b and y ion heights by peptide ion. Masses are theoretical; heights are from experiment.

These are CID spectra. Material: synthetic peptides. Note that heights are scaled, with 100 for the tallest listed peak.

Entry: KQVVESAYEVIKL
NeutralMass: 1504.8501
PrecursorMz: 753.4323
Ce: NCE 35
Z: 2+
moz: [1377.762,1374.763,1249.704,1246.668,1150.635,1133.584,1051.567,1034.515,922.524,905.473,835.492,764.455,742.409,689.385,687.885,671.372,623.838,601.392,584.340,567.295,526.287,517.761,472.349,455.298,453.240,373.281,371.708,356.229,260.197,257.161]
height: [24,1,30,100,31,54,21,27,22,7,5,6,7,5,19,5,5,5,12,7,1,10,7,8,1,8,1,6,20,2]
label: ["y12","b12","y11","b11","y10","b10","y9","b9","y8","b8","y7","y6","b7","y12^2","b12^2","b6","b11^2","y5","b5","b10^2","y9^2","b9^2","y4","b4","b8^2","y3","b7^2","b3","y2","b2"]

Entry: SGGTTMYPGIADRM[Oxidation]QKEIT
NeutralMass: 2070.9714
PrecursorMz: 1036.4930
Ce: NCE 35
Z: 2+
moz: [1769.856,1710.794,1668.808,1582.699,1537.768,1454.640,1374.705,1307.605,1277.652,1220.630,1151.504,1107.546,992.977,976.964,965.440,964.466,935.956,921.482,920.422,885.432,855.901,852.356,834.908,795.334,791.853,769.388,765.381,698.281,687.856,654.306,639.330,618.346,554.277,535.218,490.287,404.178,362.192]
height: [1,1,2,4,11,2,69,3,5,2,8,16,2,100,10,10,7,37,53,8,9,2,4,2,2,10,2,10,3,1,1,4,1,3,4,1,1]
label: ["y15","b16","y14","b15","y13","b14","y12","b13","y11","y10","b12","y9","y18^2","b18^2","b10","y17^2","y16^2","y7","b17^2","y15^2","b16^2","b9","y14^2","b8","b15^2","y13^2","y6","b7","y12^2","b13^2","y11^2","y5","y9^2","b6","y4","b5","y3"]

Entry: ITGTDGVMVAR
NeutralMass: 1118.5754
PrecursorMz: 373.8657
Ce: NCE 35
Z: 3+
moz: [747.382,644.325,632.355,575.333,545.257,503.753,488.235,476.265,453.229,424.718,374.195,345.224,316.681,288.170,272.160,246.156,238.636,215.139,175.119,173.116]
height: [1,5,1,2,5,3,3,100,4,1,1,32,3,6,32,13,27,2,3,5]
label: ["y7","b7","y6","y5","b6","y10^2","b5","y4","y9^2","y8^2","y7^2","y3","y6^2","y5^2","b3","y2","y4^2","b2","y1","y3^2"]

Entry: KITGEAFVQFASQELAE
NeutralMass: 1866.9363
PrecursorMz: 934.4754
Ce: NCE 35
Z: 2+
moz: [1720.891,1649.853,1626.765,1536.769,1525.717,1468.695,1407.727,1339.653,1279.668,1268.616,1192.636,1121.599,1121.547,1022.479,974.531,894.420,860.949,846.472,825.430,768.888,747.404,747.352,676.315,640.338,600.335,596.822,589.283,561.303,529.298,461.224,400.255,343.234,332.182]
height: [1,2,4,11,4,1,12,5,11,6,44,55,55,55,51,37,100,97,66,44,55,55,22,3,23,1,6,1,21,5,2,2,3]
label: ["b16","b15","y15","b14","y14","y13","b13","y12","b12","y11","b11","b10","y10","y9","b9","y8","b16^2","b8","b15^2","b14^2","b7","y7","y6","b12^2","b6","b11^2","y5","b10^2","b5","y4","b4","b3","y3"]

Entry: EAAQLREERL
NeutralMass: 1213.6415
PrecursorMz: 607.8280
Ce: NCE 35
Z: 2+
moz: [1085.606,1083.554,943.532,927.453,815.473,798.410,702.389,669.368,546.288,543.307,542.281,513.267,507.788,472.270,464.230,417.246,408.240,400.183,351.698,335.188,288.203,272.124,201.087]
height: [1,1,1,20,6,72,1,7,8,76,100,1,7,1,3,54,10,3,2,1,13,1,1]
label: ["y9","b9","y7","b8","y6","b7","y5","b6","y4","y9^2","b9^2","b5","y8^2","y7^2","b8^2","y3","y6^2","b4","y5^2","b6^2","y2","b3","b2"]

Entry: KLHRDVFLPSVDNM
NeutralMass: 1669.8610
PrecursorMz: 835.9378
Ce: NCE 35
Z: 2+
moz: [1542.773,1521.817,1429.689,1407.774,1292.747,1292.630,1193.679,1136.529,1106.647,1021.502,1009.594,922.434,896.510,775.365,771.890,761.412,749.442,715.348,704.391,662.281,650.373,646.877,646.819,597.343,565.229,535.346,505.301,478.197,448.759,379.245,379.128,264.101,242.186]
height: [1,1,2,1,5,5,2,1,3,2,100,3,18,17,10,19,10,7,36,73,6,12,12,2,1,1,1,2,1,2,2,1,1]
label: ["y13","b13","y12","b12","b11","y11","b10","y10","b9","y9","b8","y8","b7","y7","y13^2","b13^2","b6","y12^2","b12^2","y6","b5","b11^2","y11^2","b10^2","y5","b4","b8^2","y4","b7^2","b3","y3","y2","b2"]

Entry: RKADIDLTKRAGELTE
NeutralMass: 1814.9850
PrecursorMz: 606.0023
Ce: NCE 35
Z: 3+
moz: [1531.796,1460.759,1345.732,1325.765,1268.743,1232.648,1197.706,1117.621,1041.605,1004.537,913.510,903.489,834.973,830.449,812.462,784.449,775.394,766.402,730.883,727.907,699.378,673.370,663.386,634.875,619.293,616.828,599.357,584.352,559.314,548.256,521.306,502.772,491.235,471.267,457.259,452.248,406.735,388.201,362.192,356.240,350.193,292.679,285.203,249.108,236.137]
height: [1,1,1,1,1,1,1,1,1,7,5,9,24,7,21,100,21,3,1,33,69,34,11,5,2,1,1,13,84,35,3,6,3,49,4,4,9,1,2,2,8,3,1,15,1]
label: ["y14","y13","y12","b12","b11","y11","b10","y10","b9","y9","b8","y8","b15^2","y15^2","b7","b14^2","y7","y14^2","y13^2","b13^2","b6","y12^2","b12^2","b11^2","y6","y11^2","b10^2","b5","y10^2","y5","b9^2","y9^2","y4","b4","b8^2","y8^2","b7^2","y7^2","y3","b3","b6^2","b5^2","b2","y2","b4^2"]

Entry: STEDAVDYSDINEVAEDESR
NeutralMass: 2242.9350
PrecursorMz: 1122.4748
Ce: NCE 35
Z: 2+
moz: [1982.799,1926.820,1853.756,1811.793,1740.756,1738.729,1641.688,1609.686,1538.649,1526.661,1439.581,1363.597,1310.538,1276.565,1196.495,1161.538,1083.411,1048.454,1028.435,968.384,963.914,934.411,906.400,881.352,870.882,821.347,805.369,763.834,718.289,706.300,682.302,635.263,603.262,581.273,506.221,504.194,433.157,391.194,318.130]
height: [3,1,4,4,16,9,86,11,30,45,17,100,7,51,19,28,12,93,5,8,3,24,3,18,2,2,42,1,11,98,5,26,10,1,20,6,3,7,1]
label: ["b18","y17","b17","y16","y15","b16","y14","b15","b14","y13","b13","y12","b12","y11","b11","y10","b10","y9","y18^2","b9","y17^2","y8","y16^2","b8","y15^2","y14^2","y7","y13^2","b7","y6","y12^2","y5","b6","y10^2","y4","b5","b4","y3","b3"]

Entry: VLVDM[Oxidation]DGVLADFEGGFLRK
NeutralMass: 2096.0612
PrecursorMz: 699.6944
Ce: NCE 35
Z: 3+
moz: [1534.709,1523.785,1420.667,1408.758,1252.668,1144.555,1139.584,1068.547,1029.529,958.491,953.520,845.407,835.914,806.452,762.396,746.339,704.883,689.317,677.409,676.372,626.838,620.388,574.291,570.296,563.366,477.264,427.255,416.298,339.208,312.228,310.698,303.214,282.187,213.160]
height: [1,1,1,3,2,4,3,3,1,4,7,5,100,3,43,3,18,10,10,6,28,1,3,8,2,10,8,2,2,14,1,1,1,32]
label: ["b15","y14","b13","y13","y11","b11","y10","y9","b10","b9","y8","b8","y15^2","y7","y14^2","b7","y13^2","b6","y6","y12^2","y11^2","y5","b5","y10^2","y4","y8^2","b4","y3","y6^2","b3","y5^2","y2","y4^2","b2"]

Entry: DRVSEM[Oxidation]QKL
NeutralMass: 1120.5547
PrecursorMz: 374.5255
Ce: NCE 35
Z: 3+
moz: [862.372,751.365,734.314,664.333,587.278,535.291,503.771,495.737,458.236,431.690,425.721,388.255,371.204,367.661,332.670,294.143,272.135,268.149,260.197,229.622,194.631,186.106,132.102]
height: [7,1,3,3,33,36,9,100,20,9,11,32,1,17,21,15,25,53,21,11,1,1,19]
label: ["b7","y6","b6","y5","b5","y4","y8^2","b8^2","b4","b7^2","y7^2","y3","b3","b6^2","y5^2","b5^2","b2","y4^2","y2","b4^2","y3^2","b3^2","y1"]

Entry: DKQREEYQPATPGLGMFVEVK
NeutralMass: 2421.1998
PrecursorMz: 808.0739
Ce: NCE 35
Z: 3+
moz: [1346.634,1345.718,1248.666,1245.586,1177.629,1174.549,1138.554,1090.046,1089.020,1077.496,1076.581,1026.017,1024.499,979.528,974.965,949.437,922.507,901.431,835.910,818.924,809.423,786.374,752.401,750.857,737.392,722.347,673.820,657.331,623.297,621.361,589.318,587.778,539.252,538.794,528.289,490.268,475.222,474.292,405.215,393.691,375.224,372.188,329.169,311.184,264.648,246.181,244.129,237.650]
height: [22,17,3,5,22,2,7,13,15,99,100,5,7,17,4,9,44,5,6,3,1,14,8,20,6,5,97,11,31,7,13,9,49,49,4,3,2,4,1,1,2,1,1,1,1,2,1,1]
label: ["b11","y13","y12","b10","y11","b9","b20^2","y19^2","b19^2","b8","y10","y18^2","b18^2","y9","b17^2","b7","y8","b16^2","b15^2","y15^2","y7","b6","y6","b13^2","y14^2","b12^2","b11^2","b5","b10^2","y5","y11^2","b9^2","b8^2","y10^2","b4","y9^2","b7^2","y4","y7^2","b6^2","y3","b3","b5^2","y5^2","b4^2","y2","b2","y4^2"]

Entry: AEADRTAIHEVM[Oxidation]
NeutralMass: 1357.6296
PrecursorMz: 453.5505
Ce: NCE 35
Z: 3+
moz: [972.493,965.480,828.421,816.392,715.344,715.337,644.307,644.304,644.300,597.299,579.782,547.765,544.264,543.252,531.223,486.750,483.244,414.714,408.700,394.164,387.151,358.176,358.172,322.657,322.654,272.130,272.124,266.115,265.122,201.087,166.053]
height: [1,1,1,1,1,1,11,11,11,11,100,7,5,1,1,1,1,1,1,1,1,1,1,1,1,1,1,1,1,10,3]
label: ["y8","b9","b8","y7","y6","b7","y5","y11^2","b6","b11^2","y10^2","b10^2","y9^2","b5","y4","y8^2","b9^2","b8^2","y7^2","y3","b4","y6^2","b7^2","y5^2","b6^2","b5^2","b3","y4^2","y2","b2","y1"]

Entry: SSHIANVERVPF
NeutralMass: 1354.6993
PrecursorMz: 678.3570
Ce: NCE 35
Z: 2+
moz: [1190.628,1181.643,1093.575,1044.584,994.506,931.500,860.462,838.405,746.420,709.363,647.351,634.841,610.294,595.817,591.325,547.291,518.309,497.757,496.251,425.214,362.207,355.185,312.130,305.651,263.139]
height: [1,1,100,12,11,41,19,7,7,10,16,2,5,24,41,44,10,21,9,13,3,1,11,1,43]
label: ["b11","y10","b10","y9","b9","y8","y7","b8","y6","b7","y5","y11^2","b6","b11^2","y10^2","b10^2","y4","b9^2","b5","b4","y3","b7^2","b3","b6^2","y2"]

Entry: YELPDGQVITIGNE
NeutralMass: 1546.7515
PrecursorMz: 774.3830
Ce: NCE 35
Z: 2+
moz: [1400.706,1384.695,1286.663,1255.653,1229.641,1142.569,1116.557,1015.509,930.489,902.425,873.468,803.357,745.409,675.298,646.341,618.277,533.257,503.250,432.209,406.197,319.125,293.113,262.103]
height: [10,1,19,6,96,36,39,100,15,53,7,54,86,20,41,14,63,3,22,8,26,13,7]
label: ["b13","y13","b12","y12","b11","y11","b10","b9","y9","b8","y8","b7","y7","b6","y6","b5","y5","b4","y4","b3","y3","b2","y2"]